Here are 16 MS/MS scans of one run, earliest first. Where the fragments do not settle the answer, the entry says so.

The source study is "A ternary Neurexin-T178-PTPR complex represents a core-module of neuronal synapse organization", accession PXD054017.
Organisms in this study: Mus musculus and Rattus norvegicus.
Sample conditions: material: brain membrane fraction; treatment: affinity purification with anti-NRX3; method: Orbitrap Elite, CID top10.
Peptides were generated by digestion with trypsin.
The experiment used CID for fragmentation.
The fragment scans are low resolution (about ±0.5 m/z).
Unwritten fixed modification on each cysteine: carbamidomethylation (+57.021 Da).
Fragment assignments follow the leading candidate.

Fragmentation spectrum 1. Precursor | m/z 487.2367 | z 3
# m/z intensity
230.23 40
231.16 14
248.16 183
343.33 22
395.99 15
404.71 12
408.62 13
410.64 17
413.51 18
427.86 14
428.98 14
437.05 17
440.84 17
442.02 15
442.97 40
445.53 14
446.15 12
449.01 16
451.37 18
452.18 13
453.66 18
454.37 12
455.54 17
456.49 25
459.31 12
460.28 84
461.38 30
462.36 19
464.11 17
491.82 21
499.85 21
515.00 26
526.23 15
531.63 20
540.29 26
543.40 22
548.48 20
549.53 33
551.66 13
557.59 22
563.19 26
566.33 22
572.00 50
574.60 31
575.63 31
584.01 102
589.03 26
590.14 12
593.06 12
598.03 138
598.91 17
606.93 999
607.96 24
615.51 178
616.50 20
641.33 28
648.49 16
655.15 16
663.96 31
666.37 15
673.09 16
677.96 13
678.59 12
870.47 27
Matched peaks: y2-H2O 230.23, y2 248.16, b9^2 499.85, b10^2 549.53, y10^2 572.00, b11-H2O^2 598.03, b11^2 606.93, y11^2 615.51, b8 870.47
Call: DN[Deamidated]SNTHSLKVDTK - 90%; DNSN[Deamidated]THSLKVDTK - 10%
The fragments leave the site open.
Chemical formula: C59H98N18O25; Cleavages seen: 6 of 12; Precursor neutral mass: 1458.688 Da; Order taken from the database: D1-N2, N4-L8, T12-K13

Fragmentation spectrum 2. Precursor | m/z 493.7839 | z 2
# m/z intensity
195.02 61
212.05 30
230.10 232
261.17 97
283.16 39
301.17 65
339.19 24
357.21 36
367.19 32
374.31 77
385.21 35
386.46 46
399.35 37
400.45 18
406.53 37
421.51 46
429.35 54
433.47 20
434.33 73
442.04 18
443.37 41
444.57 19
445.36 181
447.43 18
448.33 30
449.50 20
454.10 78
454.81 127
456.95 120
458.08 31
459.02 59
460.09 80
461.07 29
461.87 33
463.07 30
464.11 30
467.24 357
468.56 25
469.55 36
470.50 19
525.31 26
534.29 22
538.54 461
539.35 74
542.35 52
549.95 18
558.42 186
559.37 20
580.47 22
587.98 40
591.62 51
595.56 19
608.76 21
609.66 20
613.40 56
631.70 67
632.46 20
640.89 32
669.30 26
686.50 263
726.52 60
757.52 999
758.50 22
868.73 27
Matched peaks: b2 230.10, y3 261.17, b3-H2O 283.16, b3 301.17, y4 374.31, b4 429.35, y9^2 443.37, y5 445.36, b5-NH3 525.31, b5 542.35, y6 558.42, y6 13C 559.37, b6 613.40, y7 686.50, b7 726.52, y8 757.52, y8 13C 758.50
Call: TQAQIAIGGK - 99%
Chemical formula: C42H75N13O14; Cleavages seen: 7 of 9; Precursor neutral mass: 985.553 Da; Order taken from the database: G8-K10

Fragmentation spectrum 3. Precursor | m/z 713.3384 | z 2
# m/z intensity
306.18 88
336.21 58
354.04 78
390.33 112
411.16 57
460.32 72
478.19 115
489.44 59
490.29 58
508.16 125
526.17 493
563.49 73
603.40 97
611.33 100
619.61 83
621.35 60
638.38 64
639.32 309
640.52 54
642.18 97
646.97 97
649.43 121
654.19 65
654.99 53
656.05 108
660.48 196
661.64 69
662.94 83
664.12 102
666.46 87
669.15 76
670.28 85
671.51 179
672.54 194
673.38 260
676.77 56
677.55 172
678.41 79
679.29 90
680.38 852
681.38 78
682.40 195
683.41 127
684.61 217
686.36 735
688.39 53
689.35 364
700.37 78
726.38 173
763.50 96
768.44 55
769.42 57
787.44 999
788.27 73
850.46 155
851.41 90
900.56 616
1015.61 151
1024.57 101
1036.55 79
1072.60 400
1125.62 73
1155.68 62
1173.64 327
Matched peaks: b3-H2O 336.21, y3 390.33, b4 411.16, y4 489.44, b5-H2O or y9^2 508.16, b5 526.17, y5 603.40, a6 611.33, b6-H2O 621.35, b6 639.32, y12^2 656.05, y6-H2O 682.40, y6 700.37, b7 726.38, y7-H2O 769.42, y7 787.44, y7 13C 788.27, y8 900.56, y9 1015.61, b10 1036.55, y10 1072.60, y11-H2O 1155.68, y11 1173.64
Call: [Formyl]-SHTGDLSPNVQSR - 75%; S[Formyl]HTGDLSPNVQSR - 15%
The fragments leave the site open.
Precursor neutral mass: 1424.662 Da

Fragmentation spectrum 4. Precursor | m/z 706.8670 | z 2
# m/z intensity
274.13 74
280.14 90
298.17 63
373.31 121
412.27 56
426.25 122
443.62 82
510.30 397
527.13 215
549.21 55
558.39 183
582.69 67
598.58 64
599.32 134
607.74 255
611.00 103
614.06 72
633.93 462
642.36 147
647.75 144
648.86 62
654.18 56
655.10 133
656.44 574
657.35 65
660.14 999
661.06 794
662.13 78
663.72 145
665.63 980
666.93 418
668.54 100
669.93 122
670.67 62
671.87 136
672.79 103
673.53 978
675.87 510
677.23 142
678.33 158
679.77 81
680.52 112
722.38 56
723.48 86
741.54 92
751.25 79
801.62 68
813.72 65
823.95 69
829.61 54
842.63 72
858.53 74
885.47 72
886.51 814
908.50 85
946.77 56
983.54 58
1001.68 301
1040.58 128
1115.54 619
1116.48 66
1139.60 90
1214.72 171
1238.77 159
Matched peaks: y2 274.13, b3-H2O 280.14, b3 298.17, y3 373.31, b4 412.27, y4 510.30, b5 527.13, y9^2 558.39, y10^2 607.74, y11^2 656.44, y5 673.53, b7-H2O 722.38, b7-NH3 723.48, y6 829.61, b8-H2O 885.47, y7 886.51, y8-H2O 983.54, y8 1001.68, b9 1040.58, y9 1115.54, y9 13C 1116.48, b10 1139.60, y10 1214.72, b11 1238.77
Call: TPVNDGK[Formyl]YHVVR - 90%
Chemical formula: C62H97N19O19; Cleavages seen: 11 of 11; Precursor neutral mass: 1411.719 Da; Order taken from the database: none

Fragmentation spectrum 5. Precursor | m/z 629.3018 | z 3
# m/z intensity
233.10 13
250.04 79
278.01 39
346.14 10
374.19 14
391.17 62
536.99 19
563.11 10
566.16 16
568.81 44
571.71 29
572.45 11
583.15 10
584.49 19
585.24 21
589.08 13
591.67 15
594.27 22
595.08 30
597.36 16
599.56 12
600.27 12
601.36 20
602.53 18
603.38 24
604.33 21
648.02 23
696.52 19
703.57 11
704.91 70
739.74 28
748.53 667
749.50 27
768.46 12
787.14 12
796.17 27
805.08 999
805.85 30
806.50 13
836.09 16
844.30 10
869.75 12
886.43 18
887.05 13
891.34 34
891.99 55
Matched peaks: a2 250.04, b2 278.01, b3 391.17, y10^2 568.81, y12^2 648.02, y13^2 704.91, y14^2 748.53, y15^2 805.08
Call: NYISNSAQSN[Deamidated]GTLMKEK - 85%; NYISNSAQ[Deamidated]SNGTLMKEK - 10%
The fragments leave the site open.
Chemical formula: C78H128N22O30S; Cleavages seen: 5 of 16; Precursor neutral mass: 1884.884 Da; Order taken from the database: N1-Y2, S6-A7, Q8-K17

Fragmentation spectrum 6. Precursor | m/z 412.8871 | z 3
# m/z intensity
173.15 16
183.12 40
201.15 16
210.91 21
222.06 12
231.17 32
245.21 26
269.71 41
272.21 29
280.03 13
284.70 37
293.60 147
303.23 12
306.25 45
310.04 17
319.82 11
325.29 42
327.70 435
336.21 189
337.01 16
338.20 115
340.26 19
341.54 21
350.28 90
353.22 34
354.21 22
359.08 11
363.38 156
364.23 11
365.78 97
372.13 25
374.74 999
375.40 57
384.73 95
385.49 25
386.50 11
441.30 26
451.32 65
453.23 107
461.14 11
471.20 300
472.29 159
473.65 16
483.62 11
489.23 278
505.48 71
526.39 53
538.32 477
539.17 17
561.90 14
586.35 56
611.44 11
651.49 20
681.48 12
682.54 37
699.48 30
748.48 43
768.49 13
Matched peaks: b4^2 245.21, y4^2 269.71, b5-H2O^2 284.70, b5^2 293.60, y2 338.20, b6^2 350.28, y6-H2O^2 365.78, b3-H2O 372.13, y6^2 374.74, b7-H2O^2 384.73, b8-H2O^2 441.30, y3 451.32, b4-H2O 471.20, b4 489.23, y4 538.32, y4 13C 539.17, b5 586.35, y5 651.49, b6 699.48, y6 748.48
Call: [Formyl]-HHSVPISIYR - 80%; something else - 20%
Precursor neutral mass: 1235.639 Da

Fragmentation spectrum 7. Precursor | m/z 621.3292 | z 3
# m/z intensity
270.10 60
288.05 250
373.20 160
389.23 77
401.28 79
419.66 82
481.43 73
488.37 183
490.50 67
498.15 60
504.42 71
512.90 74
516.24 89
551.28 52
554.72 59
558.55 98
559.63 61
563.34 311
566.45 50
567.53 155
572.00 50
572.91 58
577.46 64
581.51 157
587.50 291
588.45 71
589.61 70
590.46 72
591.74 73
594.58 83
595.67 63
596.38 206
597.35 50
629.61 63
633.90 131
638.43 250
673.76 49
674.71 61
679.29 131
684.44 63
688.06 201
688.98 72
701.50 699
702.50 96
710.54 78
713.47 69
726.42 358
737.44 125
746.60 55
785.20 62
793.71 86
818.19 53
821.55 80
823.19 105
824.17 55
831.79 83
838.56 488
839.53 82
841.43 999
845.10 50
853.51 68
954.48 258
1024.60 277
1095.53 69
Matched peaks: y3 389.23, y7^2 or b7^2 419.66, b4 481.43, y4 488.37, b14^3 563.34, b9^2 581.51, y5 587.50, y5 13C 588.45, b5 596.38, b5 13C 597.35, y10^2 633.90, b10^2 638.43, y6-NH3 684.44, b11^2 688.06, y6 701.50, y6 13C 702.50, b6 710.54, b12^2 737.44, y7-NH3 821.55, y7 838.56, y7 13C 839.53, y14^2 853.51, y8 or b8 1024.60
Call: RPLNDNQWHNVVITR - 99%
Chemical formula: C81H128N28O23; Cleavages seen: 10 of 14; Precursor neutral mass: 1860.966 Da; Order taken from the database: P2-N4, Q7-W8, I13-T14

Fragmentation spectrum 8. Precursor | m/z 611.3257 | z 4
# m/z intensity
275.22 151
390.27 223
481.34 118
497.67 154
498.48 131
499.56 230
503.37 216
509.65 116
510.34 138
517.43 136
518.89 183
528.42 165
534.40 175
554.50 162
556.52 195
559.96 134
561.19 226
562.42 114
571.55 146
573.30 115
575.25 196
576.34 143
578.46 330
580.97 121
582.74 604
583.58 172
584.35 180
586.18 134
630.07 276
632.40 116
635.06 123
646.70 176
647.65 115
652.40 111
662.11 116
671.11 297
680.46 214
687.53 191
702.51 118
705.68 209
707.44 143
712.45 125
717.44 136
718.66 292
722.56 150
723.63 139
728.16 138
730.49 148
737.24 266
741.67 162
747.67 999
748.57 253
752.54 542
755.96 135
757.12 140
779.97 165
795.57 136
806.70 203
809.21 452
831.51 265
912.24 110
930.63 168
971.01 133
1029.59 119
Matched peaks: y3 275.22, y4 390.27, y5 503.37, y12^2 630.07, y13^2 687.53, b13^2 707.44, y7 730.49, y14^2 737.24, y21^3 747.67, b14^2 757.12, b15^2 806.70, y8 831.51, y9 930.63, y10 1029.59
Call: DSSNTHSLKVDTKVVTQVIN[Deamidated]GAK - 95%
Chemical formula: C103H176N30O38; Cleavages seen: 11 of 22; Precursor neutral mass: 2441.274 Da; Order taken from the database: D1-S2, S3-K9, T12-K13, Q17-V18, G21-K23

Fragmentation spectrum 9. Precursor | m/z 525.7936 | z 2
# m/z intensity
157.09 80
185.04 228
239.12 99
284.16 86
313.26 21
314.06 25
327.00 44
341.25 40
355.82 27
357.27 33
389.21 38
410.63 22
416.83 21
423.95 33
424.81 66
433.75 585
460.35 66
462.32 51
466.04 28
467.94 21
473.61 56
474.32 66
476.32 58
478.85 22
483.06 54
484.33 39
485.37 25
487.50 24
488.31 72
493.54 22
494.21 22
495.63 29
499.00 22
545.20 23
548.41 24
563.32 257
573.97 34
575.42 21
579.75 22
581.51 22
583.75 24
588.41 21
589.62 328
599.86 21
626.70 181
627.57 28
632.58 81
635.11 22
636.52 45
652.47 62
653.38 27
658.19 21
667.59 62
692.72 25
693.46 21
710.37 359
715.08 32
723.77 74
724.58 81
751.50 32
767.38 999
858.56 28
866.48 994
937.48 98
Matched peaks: a2 157.09, b2 185.04, b3 284.16, a4 313.26, b4 341.25, y3-H2O 357.27, y8^2 433.75, y4 476.32, b5 488.31, y5-H2O 545.20, y5 563.32, b6 575.42, y6 710.37, y7 767.38, y8 866.48, y9 937.48
Call: LAVGFSTT[Formyl]VK - 75%; LAVGFST[Formyl]TVK - 10%; something else - 15%
The fragments leave the site open.
Precursor neutral mass: 1049.573 Da

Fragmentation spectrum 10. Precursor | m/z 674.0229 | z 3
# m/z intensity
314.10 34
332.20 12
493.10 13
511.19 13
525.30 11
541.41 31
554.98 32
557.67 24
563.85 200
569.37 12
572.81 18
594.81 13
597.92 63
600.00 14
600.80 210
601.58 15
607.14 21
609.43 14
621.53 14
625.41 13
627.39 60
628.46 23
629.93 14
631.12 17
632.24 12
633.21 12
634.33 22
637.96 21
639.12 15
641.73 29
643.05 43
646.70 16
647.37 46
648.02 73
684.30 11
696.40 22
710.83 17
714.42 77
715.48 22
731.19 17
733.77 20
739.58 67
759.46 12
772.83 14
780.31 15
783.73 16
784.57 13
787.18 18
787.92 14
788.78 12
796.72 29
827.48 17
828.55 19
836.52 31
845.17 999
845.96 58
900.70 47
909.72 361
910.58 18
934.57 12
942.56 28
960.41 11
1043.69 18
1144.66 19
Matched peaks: nothing assigned
Call: no peptide assigned
Precursor neutral mass: 2019.047 Da

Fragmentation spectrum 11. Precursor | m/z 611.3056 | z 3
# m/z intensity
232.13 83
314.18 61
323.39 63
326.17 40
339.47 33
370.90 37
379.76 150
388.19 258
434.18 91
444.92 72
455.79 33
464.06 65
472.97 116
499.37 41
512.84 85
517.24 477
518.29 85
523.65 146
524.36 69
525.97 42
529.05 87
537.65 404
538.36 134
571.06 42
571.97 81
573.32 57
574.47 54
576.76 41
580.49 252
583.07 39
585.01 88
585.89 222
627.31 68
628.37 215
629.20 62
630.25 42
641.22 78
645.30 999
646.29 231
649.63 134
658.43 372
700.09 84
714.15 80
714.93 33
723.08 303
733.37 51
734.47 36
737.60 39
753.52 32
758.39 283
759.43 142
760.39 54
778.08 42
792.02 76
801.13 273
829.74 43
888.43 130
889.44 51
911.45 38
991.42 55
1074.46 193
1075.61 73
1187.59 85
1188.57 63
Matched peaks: y2 232.13, y6^2 379.76, y3 388.19, b3 434.18, b7^2 444.92, y7^2 472.97, y4 517.24, y4 13C 518.29, b8^2 or y8^2 537.65, y5-H2O 627.31, y5-NH3 628.37, y5-NH3 13C 629.20, y5 645.30, y5 13C 646.29, b10^2 658.43, y11^2 700.09, b11^2 723.08, y6 758.39, y12^2 778.08, b12^2 801.13, b7 888.43, b7 13C 889.44, b8 1074.46, b8 13C 1075.61, b9 1187.59, b9 13C 1188.57
Call: YNRPVEEWLQEK[Formyl]GR - 90%
Chemical formula: C81H122N24O25; Cleavages seen: 8 of 13; Precursor neutral mass: 1830.895 Da; Order taken from the database: Y1-N2, P4-E7, G13-R14

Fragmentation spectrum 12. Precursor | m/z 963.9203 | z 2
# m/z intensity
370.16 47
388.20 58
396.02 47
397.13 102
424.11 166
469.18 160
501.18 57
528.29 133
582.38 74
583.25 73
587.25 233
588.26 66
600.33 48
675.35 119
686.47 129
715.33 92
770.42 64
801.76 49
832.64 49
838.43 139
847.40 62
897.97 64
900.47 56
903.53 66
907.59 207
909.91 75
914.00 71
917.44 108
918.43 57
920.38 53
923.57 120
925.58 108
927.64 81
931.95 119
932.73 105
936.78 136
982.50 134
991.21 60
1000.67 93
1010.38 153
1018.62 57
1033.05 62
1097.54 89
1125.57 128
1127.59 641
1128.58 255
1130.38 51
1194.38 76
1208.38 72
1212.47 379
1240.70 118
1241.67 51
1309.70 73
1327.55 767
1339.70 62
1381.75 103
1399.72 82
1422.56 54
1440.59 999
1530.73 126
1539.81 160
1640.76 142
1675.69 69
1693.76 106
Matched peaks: b4-H2O 370.16, b4 388.20, y3 397.13, b5-H2O 469.18, y4 528.29, b6-H2O 582.38, b6 600.33, y5 675.35, b7 715.33, y13^2 770.42, y6 838.43, y16-H2O^2 897.97, b9-NH3 900.47, b9 917.44, b9 13C 918.43, y8 1010.38, y9 1125.57, y10 1212.47, y11 1327.55, b13-H2O 1381.75, b13 1399.72, y12-H2O 1422.56, y12 1440.59, b14 1530.73, y13 1539.81, y14 1640.76, b15-H2O 1675.69, b15 1693.76
Call: NTATVLDSDGS[Formyl]YFMYSK - 65%; NTATVLDS[Formyl]DGSYFMYSK - 15%; something else - 20%
The fragments leave the site open.
Precursor neutral mass: 1925.826 Da

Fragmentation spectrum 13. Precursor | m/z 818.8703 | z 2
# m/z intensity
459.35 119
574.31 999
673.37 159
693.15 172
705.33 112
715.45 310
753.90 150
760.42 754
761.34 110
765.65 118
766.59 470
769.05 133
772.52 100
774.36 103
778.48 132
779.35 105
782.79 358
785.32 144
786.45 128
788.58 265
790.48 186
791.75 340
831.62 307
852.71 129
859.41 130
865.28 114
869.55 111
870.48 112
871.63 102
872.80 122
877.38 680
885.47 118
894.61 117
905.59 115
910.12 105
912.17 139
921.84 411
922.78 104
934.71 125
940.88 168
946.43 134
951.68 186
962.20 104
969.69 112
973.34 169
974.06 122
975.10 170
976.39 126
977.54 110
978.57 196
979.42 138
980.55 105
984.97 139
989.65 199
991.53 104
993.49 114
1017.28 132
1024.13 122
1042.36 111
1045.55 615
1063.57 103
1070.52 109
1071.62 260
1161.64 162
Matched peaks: y4 459.35, y5 574.31, y6 673.37, b6 693.15, y7 760.42, y7 13C 761.34, y8 831.62, b8-H2O 859.41, b8 877.38, b9-H2O 946.43, b10-H2O 1045.55, b10 1063.57, y11 1161.64
Call: [Formyl]-DGFQGCLASVDLNGR - 65%; something else - 35%
Precursor neutral mass: 1635.726 Da

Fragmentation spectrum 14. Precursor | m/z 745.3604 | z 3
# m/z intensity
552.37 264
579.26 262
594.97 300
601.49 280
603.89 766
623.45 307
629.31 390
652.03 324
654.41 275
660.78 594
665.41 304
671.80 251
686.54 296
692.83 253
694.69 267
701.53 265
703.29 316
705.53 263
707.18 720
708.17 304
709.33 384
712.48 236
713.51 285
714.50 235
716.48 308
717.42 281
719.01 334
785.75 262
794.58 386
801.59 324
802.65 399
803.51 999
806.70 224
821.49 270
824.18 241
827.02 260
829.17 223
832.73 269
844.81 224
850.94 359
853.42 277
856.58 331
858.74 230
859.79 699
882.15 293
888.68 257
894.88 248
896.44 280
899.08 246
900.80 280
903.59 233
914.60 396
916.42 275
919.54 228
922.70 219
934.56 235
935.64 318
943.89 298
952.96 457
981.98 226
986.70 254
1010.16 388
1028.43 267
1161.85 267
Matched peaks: y4 552.37, y11^2 603.89, b5 629.31, y12^2 660.78, y5 665.41, b6 686.54, b15^2 785.75, b7 801.59, y15^2 803.51, b8-H2O 896.44, b8 914.60, y17^2 952.96, b9 1028.43
Call: SLEWIGDINPNN[Deamidated]GGTIYNQK - 75%; SLEWIGDINPN[Deamidated]NGGTIYNQK - 10%; something else - 15%
The fragments leave the site open.
Precursor neutral mass: 2233.059 Da

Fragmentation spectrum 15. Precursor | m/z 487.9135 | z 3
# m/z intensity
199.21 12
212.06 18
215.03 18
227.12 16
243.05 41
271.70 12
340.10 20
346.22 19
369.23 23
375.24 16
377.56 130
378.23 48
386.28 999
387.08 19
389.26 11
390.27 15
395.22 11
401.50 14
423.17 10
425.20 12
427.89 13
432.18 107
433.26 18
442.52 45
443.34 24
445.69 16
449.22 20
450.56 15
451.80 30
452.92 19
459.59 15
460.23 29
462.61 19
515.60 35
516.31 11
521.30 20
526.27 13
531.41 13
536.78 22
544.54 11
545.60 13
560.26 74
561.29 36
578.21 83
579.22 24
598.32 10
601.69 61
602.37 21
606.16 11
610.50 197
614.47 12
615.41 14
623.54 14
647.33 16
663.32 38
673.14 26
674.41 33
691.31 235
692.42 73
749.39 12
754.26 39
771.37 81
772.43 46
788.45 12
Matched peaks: b2 243.05, y6-NH3^2 or y6-H2O^2 377.56, y6^2 386.28, y3 432.18, y3 13C 433.26, b8^2 451.80, b4 521.30, y9^2 536.78, b5 578.21, b5 13C 579.22, y10^2 610.50, y5 674.41, b6 691.31, b6 13C 692.42, y6 771.37, y6 13C 772.43
Call: LEFMGLPNQWAR - 99%
Chemical formula: C67H100N18O17S; Cleavages seen: 8 of 11; Precursor neutral mass: 1460.719 Da; Order taken from the database: L1-E2, W10-R12

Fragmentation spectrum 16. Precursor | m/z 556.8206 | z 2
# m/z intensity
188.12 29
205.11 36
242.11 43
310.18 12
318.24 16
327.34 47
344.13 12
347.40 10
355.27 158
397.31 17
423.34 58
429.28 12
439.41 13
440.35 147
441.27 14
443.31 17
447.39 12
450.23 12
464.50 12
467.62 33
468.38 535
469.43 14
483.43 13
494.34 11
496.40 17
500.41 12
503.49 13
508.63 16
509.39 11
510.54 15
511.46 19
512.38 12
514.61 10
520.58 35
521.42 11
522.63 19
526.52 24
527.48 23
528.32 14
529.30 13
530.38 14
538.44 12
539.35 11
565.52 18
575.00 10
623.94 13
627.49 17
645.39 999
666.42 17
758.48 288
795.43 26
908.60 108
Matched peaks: y1-NH3 188.12, y1 205.11, b3 242.11, a4 327.34, b4 355.27, a5 440.35, b5 468.38, b5 13C 469.43, y5 645.39, y6 758.48, b8 795.43, b9 908.60
Call: AGLILPTELW - 99%
Chemical formula: C54H85N11O14; Cleavages seen: 5 of 9; Precursor neutral mass: 1111.627 Da; Order taken from the database: A1-L3, P6-E8